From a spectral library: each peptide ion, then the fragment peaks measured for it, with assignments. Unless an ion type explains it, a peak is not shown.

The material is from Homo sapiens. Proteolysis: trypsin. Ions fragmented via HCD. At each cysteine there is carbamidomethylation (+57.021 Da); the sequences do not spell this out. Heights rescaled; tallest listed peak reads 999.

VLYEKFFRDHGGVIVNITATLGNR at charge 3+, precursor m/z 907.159
-----
110.072 : 33 <Imm-H>
136.076 : 193 <Imm-Y>
185.164 : 343 <a2>
213.159 : 190 <b2>
293.114 : 61 <int YE>
346.185 : 53 <y3>
376.222 : 92 <b3>
459.271 : 67 <y4>
560.315 : 202 <y5>
631.353 : 356 <y6>
668.350 : 79 <b10 2+>
725.362 : 439 <b12 2+>
732.398 : 999 <y7>
765.895 : 97 <b13-H2O 2+>
774.900 : 610 <b13 2+>
822.932 : 144 <b14-NH3 2+>
831.445 : 369 <b14 2+>
845.477 : 285 <y8>
880.970 : 93 <b15 2+>
937.998 : 224 <b16 2+>
942.496 : 83 <y9-NH3>
959.523 : 876 <y9>
970.518 : 153 <y18 2+>
994.531 : 79 <b17 2+>
1044.061 : 241 <y19 2+>
1044.563 : 373 <y19 2+ isotope>
1058.597 : 849 <y10>
1108.113 : 231 <y20 2+>
1164.132 : 64 <y21-NH3 2+>
1171.678 : 315 <y11>
1198.624 : 74 <b9>
1254.166 : 63 <y22 2+>
1384.799 : 95 <y14>
-----
Confidence in the match: very high, 99%

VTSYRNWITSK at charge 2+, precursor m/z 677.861
-----
129.103 : 720 <y1-H2O>
130.087 : 454 <y1-NH3>
147.114 : 587 <y1>
159.092 : 129 <Imm-W>
171.077 : 94 <int TS-H2O>
173.129 : 329 <a2>
183.114 : 122 <b2-H2O>
189.088 : 81 <int TS>
201.125 : 181 <b2>
216.135 : 336 <y2-H2O>
234.146 : 878 <y2>
270.146 : 84 <b3-H2O>
317.183 : 87 <y3-H2O>
335.194 : 999 <y3>
448.279 : 156 <y4>
454.225 : 94 <b7 2+>
552.290 : 82 <b9-H2O 2+>
577.805 : 186 <y9 2+>
607.321 : 175 <b5>
628.329 : 214 <y10 2+>
668.858 : 267 <p-H2O 2+>
721.364 : 351 <b6>
879.452 : 403 <a7>
907.445 : 865 <b7>
992.537 : 866 <a8>
1020.532 : 809 <b8>
1067.567 : 77 <y8>
1093.585 : 246 <a9>
1103.569 : 318 <b9-H2O>
1121.582 : 430 <b9>
1136.587 : 93 <y9-H2O>
1137.588 : 116 <y9-H2O isotope>
1154.606 : 369 <y9>
1180.621 : 166 <a10>
1208.605 : 177 <b10>
-----
Confidence in the match: very high, 99%

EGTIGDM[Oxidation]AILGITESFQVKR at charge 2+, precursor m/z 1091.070
-----
175.118 : 172 <y1>
263.069 : 28 <int DM[Oxidation]>
270.107 : 133 <b3-H2O>
286.139 : 36 <int IGD>
288.117 : 154 <b3>
303.212 : 59 <y2>
320.089 : 128 <int GDM[Oxidation]>
332.161 : 45 <int M[Oxidation]AI>
334.105 : 52 <int DM[Oxidation]A>
383.190 : 82 <b4-H2O>
391.126 : 142 <int GDM[Oxidation]A>
402.279 : 63 <y3>
433.173 : 31 <int IGDM[Oxidation]>
440.211 : 80 <b5-H2O>
530.338 : 42 <y4>
555.238 : 127 <b6-H2O>
677.408 : 34 <y5>
702.272 : 164 <b7-H2O>
727.320 : 48 <b8-CH4SO>
764.436 : 159 <y6>
773.308 : 142 <b8-H2O>
791.318 : 61 <b8>
840.404 : 28 <b9-CH4SO>
886.395 : 65 <b9-H2O>
893.478 : 117 <y7>
904.403 : 34 <b9>
994.525 : 461 <y8>
1059.065 : 39 <p-CH4SO 2+>
1107.609 : 169 <y9>
1147.604 : 50 <y10-NH3>
1164.630 : 949 <y10>
1260.688 : 48 <y11-NH3>
1277.713 : 999 <y11>
1390.796 : 362 <y12>
1461.833 : 253 <y13>
1544.873 : 121 <y14-CH4SO>
1608.862 : 37 <y14>
1659.894 : 82 <y15-CH4SO>
1716.915 : 209 <y16-CH4SO>
1723.890 : 28 <y15>
1780.914 : 105 <y16>
-----
Confidence in the match: very high, 99%